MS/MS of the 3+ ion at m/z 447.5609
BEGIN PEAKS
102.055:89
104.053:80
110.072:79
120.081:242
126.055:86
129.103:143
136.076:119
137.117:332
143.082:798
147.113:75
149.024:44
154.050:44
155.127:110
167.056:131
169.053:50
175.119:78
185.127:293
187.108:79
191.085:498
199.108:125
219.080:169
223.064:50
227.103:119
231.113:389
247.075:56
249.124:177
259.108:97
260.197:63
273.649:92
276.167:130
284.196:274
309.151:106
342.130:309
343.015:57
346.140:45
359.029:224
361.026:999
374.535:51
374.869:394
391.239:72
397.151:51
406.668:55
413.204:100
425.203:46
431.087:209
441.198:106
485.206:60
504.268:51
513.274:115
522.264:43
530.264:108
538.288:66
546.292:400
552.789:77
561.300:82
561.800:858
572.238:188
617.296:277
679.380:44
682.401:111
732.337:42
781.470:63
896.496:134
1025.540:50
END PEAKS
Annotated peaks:
185.127 → y1 +R(+10.01)
546.292 → y4 +PYT
273.649 → y4++
682.401 → y5 +K(+8.01)
781.470 → y6 +V
391.239 → y6++
896.496 → y7 +D
1025.540 → y8 +E
513.274 → y8++
561.800 → y9++ +P
374.869 → y9+++
219.080 → b2 +SM
504.268 → y8-H2O++
552.789 → y9-H2O++
191.085 → a2
342.130 → int(PED)
441.198 → int(PEDV)
102.055 → imm. E
104.053 → imm. M
136.076 → imm. Y
Hits:
1) SMPEDVK(+8.01)PYTR(+10.01) (0.99)
Modifications: a heavy SILAC label on K7 and a heavy SILAC label on R11; Calculated mass: 1339.6561 Da; Error: +3.5 ppm; Organism: Drosophila melanogaster; Precursor neutral mass: 1339.661 Da; Order not shown by the fragments: S1-M2, P8-T10

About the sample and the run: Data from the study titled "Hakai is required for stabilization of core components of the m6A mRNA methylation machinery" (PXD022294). Sample source (organism): Drosophila melanogaster. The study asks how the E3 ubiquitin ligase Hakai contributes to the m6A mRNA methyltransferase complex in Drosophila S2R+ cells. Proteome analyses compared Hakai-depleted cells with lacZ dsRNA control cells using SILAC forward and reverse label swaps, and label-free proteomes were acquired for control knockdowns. Experimental condition: strain: S2R+; material: cells; silac mix: Hakai knockdown (heavy) vs lacZ control knockdown (light), forward. The digesting enzyme was trypsin. Spectra were acquired by HCD fragmentation; the instrument was Q Exactive Plus.